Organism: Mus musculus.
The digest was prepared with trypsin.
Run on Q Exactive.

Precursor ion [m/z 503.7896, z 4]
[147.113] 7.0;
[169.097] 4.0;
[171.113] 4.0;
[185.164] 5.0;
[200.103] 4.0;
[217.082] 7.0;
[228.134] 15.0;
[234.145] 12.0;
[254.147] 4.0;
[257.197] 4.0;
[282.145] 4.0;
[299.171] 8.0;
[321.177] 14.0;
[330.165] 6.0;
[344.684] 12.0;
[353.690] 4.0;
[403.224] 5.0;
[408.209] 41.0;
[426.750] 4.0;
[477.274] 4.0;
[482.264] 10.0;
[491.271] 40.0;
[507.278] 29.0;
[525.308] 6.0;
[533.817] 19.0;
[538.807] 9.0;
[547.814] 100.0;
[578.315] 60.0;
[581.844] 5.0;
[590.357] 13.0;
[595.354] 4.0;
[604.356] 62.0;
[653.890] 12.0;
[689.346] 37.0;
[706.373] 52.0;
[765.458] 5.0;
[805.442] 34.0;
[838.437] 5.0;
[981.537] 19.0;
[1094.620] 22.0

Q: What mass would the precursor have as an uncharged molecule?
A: 2011.129 Da, obtained as 4 × (m/z − 1.00728).

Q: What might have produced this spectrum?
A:
  KKPAGPSVSELIVQAVSSSK [almost certain]

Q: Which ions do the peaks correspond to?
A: 147.113 y1; 234.145 y2; 321.177 y3; 408.209 y4; 507.278 y5; 578.315 y6; 706.373 y7; 353.690 y7(2+); 805.442 y8; 403.224 y8(2+); 257.197 b2; 765.458 b8; 426.750 b9(2+); 981.537 b10; 491.271 b10(2+); 1094.620 b11; 547.814 b11(2+); 604.356 b12(2+); 653.890 b13(2+); 689.346 y7-NH3; 344.684 y7-H2O(2+); 482.264 b10-H2O(2+); 538.807 b11-H2O(2+); 595.354 b12-H2O(2+); 169.097 int. PA; 171.113 int. AV; 200.103 int. QA; 217.082 int. SE; 228.134 int. VQ; 299.171 int. VQA; 330.165 int. SEL

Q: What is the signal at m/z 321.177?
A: Identity of m/z 321.177: y3 - the last 3 residues (SSK), charge 1+.

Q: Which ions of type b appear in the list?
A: b2, b8, b9, b10, b11, b12 and b13.

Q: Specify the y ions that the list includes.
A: y1, y2, y3, y4, y5, y6, y7 and y8.

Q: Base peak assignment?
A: The peak at m/z 547.814 belongs to b11(2+), i.e. the first 11 residues (KKPAGPSVSEL), charge 2+.